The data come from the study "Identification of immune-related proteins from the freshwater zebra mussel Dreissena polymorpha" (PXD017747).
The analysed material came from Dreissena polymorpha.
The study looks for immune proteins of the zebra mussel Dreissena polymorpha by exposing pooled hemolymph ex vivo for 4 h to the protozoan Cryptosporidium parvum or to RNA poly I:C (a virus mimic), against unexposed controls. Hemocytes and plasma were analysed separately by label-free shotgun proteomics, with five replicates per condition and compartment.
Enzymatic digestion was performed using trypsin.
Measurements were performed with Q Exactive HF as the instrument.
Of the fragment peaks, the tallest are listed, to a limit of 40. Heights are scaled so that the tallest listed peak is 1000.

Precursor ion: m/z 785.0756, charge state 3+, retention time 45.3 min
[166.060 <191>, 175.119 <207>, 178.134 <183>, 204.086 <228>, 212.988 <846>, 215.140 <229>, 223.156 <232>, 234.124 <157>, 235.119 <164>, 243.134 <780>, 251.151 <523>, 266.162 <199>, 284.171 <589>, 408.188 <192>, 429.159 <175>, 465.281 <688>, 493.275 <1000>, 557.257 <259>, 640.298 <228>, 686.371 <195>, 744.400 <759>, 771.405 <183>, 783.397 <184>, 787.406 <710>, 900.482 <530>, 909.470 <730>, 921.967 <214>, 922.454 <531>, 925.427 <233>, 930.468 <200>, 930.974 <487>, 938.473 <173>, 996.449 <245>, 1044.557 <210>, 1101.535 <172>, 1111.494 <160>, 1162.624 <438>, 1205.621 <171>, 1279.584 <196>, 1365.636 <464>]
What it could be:
1) LEIHPTDDKVGTFITSSGK[Carbamyl]HK, speculative
Observed mass: 2352.205 Da
Ion assignments:
493.28 b4
243.13 b2
787.41 y7
465.28 a4
284.17 y2
922.45 y17-17(2+)
900.48 y8
930.97 y17(2+)
557.26 int(PTDDK)
215.14 a2
921.97 y17-18(2+)
266.16 y2-18
429.16 int(PTDD)
1205.62 b11